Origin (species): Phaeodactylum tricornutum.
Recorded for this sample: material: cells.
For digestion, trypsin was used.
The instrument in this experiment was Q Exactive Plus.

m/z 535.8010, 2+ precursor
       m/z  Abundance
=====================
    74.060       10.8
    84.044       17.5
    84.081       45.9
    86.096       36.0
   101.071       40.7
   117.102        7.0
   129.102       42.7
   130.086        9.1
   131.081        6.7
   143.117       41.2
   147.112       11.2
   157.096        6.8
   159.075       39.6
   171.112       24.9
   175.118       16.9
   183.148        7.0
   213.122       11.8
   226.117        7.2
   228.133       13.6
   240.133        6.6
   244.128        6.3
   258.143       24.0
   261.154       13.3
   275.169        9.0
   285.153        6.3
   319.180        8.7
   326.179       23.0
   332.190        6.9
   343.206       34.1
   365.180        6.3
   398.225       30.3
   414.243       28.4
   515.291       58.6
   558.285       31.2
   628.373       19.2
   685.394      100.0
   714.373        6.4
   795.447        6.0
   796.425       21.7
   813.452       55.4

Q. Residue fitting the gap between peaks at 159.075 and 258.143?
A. With a residue mass of 99.068, valine (V) matches the gap of 99.068.

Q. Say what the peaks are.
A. a1 (74.060), Q-NH3 immonium (84.044), L/I immonium (86.096), Q immonium (101.071), int(GV-CO) (129.102), a2 (131.081), int(GL-CO) (143.117), int(GV) (157.096), b2 (159.075), int(GL) (171.112), y1 (175.118), int(VQ) (228.133), b3-H2O (240.133), b3 (258.143), int(GVQ) (285.153), y3-NH3 (326.179), y3 (343.206), y8-H2O++ (398.225), y4 (414.243), y5 (515.291), y6 (628.373), y7 (685.394), y8-H2O (795.447), y8-NH3 (796.425), y8 (813.452)

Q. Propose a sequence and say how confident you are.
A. TGVQGLTAPAR [99%]

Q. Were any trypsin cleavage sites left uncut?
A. None.